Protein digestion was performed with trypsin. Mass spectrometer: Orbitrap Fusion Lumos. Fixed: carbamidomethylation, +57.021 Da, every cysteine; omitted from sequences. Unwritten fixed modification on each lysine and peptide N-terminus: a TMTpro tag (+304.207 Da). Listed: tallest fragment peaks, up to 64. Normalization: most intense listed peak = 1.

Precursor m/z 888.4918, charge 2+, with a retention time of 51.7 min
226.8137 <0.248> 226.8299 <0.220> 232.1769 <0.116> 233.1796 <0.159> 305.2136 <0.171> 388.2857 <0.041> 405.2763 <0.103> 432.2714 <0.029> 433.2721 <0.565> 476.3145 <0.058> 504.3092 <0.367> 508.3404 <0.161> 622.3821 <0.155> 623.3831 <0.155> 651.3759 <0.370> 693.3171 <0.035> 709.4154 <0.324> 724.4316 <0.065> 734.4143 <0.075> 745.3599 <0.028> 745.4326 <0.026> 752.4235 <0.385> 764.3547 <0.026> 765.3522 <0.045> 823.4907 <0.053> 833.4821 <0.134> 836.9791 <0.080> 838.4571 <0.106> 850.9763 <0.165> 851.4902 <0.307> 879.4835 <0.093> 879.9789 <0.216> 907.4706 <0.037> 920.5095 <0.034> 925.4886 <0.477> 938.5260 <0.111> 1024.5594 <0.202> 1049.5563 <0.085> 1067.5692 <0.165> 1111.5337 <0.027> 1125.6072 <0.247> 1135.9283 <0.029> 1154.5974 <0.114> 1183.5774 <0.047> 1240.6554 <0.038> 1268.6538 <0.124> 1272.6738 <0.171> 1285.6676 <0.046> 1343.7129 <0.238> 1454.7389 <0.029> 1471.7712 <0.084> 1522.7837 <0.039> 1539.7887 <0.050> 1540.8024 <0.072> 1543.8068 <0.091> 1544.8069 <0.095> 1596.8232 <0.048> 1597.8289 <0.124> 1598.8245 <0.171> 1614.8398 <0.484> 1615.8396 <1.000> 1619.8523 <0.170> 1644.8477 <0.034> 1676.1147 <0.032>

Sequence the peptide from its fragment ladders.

The precursor at m/z 888.4918, charge 2+, has a neutral mass of 1774.969 Da.

The y-ion series, read from the C-terminus, with a start of 19.018 (water plus a proton):
y2 508.3404: +489.3226 = a mass that would fit G + K(+304.21)
y3 622.3821: +114.0417 = N
y4 709.4154: +87.0333 = S
y5 838.4571: +129.0417 = E
y6 925.4886: +87.0315 = S
y7 1024.5594: +99.0708 = V
y8 1125.6072: +101.0478 = T
y9 1272.6738: +147.0666 = F
y10 1343.7129: +71.0391 = A
Interval from the last y ion to the full peptide (MH+): 432.26 = Q with the terminal +304.21

b ions in order from the N-terminus, measured from a proton (1.007):
b1 433.2721: +432.2648 = Q with the terminal +304.21
b2 504.3092: +71.0371 = A
b3 651.3759: +147.0667 = F
b4 752.4235: +101.0476 = T
b5 851.4902: +99.0667 = V
b6 938.5260: +87.0358 = S
b7 1067.5692: +129.0432 = E
b8 1154.5974: +87.0282 = S
b9 1268.6538: +114.0564 = N
From the end of the b ladder to the whole peptide (MH+, less water): 489.31 = a mass that would fit G + K(+304.21)

Putting the steps together: QAFTVSESN(489.3226 Da). This is not a full sequence.

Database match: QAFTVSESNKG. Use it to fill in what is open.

489.3226: K(tmtpro)G, 489.324 by calculation
Peptide mass: 1774.971 Da (calculated).

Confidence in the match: confident, 99%
Fragment annotation: 433.2721 b1, 925.4886 y6, 752.4235 b4, 651.3759 b3, 504.3092 b2, 709.4154 y4, 851.4902 b5, 1125.6072 y8, 1343.7129 y10, 879.9789 p-NH3^2, 1024.5594 y7, 305.2136 tag ion, 1272.6738 y9, 1067.5692 b7, 850.9763 b10^2, 508.3404 y2, 622.3821 y3, 623.3831 a3, 833.4821 b5-H2O, 1268.6538 b9, 1154.5974 b8, 938.5260 b6, 838.4571 y5, 405.2763 a1, 879.4835 p-H2O^2, 1049.5563 b7-H2O, 734.4143 b4-H2O, 724.4316 a4, 476.3145 a2, 1240.6554 a9, 907.4706 y6-H2O, 920.5095 b6-H2O